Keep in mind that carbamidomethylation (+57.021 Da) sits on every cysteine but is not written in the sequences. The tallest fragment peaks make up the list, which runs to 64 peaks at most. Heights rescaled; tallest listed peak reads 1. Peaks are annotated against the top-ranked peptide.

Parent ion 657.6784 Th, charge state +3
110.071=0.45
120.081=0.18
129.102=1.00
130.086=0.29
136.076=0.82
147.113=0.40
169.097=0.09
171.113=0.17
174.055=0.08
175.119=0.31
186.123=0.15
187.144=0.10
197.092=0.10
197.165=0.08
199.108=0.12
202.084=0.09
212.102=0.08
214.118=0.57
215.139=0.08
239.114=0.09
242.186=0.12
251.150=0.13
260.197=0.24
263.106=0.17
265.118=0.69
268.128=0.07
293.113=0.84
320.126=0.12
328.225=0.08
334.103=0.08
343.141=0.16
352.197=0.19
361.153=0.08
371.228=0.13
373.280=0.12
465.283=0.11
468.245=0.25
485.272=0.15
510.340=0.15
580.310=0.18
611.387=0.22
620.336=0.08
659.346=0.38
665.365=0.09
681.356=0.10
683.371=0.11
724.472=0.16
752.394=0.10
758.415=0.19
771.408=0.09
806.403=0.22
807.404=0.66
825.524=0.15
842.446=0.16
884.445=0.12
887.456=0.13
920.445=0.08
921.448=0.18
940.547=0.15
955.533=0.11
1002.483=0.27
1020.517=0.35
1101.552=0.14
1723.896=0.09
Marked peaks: y1 +K 147.113, y2 +L 260.197, y3 +L 373.280, y3++ 187.144, y4 +H 510.340, y5 +T 611.387, y6 +L 724.472, y7 +T 825.524, y8 +D 940.547, b2 +KL 242.186, b3 +E 371.228, b4 +N 485.272, b6 +PT 683.371, b8 +SN 884.445, y1-H2O 129.102, y1-NH3 130.086, b4-NH3 468.245, b6-H2O 665.365, b7-H2O 752.394, internal LTH 352.197, internal LTHL 465.283, H immonium 110.071
Ranked matches: {"KLENPTSNM(+15.99)DTLTHLLK": 0.99}
Formula: C84H143N23O29S
Monoisotopic mass: 1970.0143 Da
Mass error: -0.5 ppm
Matched intensity: 35%
Backbone bonds with an ion: 13 of 16
Neutral mass: 1970.013 Da
Stretches of unproven order: K1-L2, P5-T6, S7-N8

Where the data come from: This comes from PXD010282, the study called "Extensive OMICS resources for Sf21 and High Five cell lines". Species listed for the study: Spodoptera frugiperda and Trichoplusia ni. Digestion protease: trypsin. Fragment peaks have been charge-reduced to 1+ wherever their charge could be determined.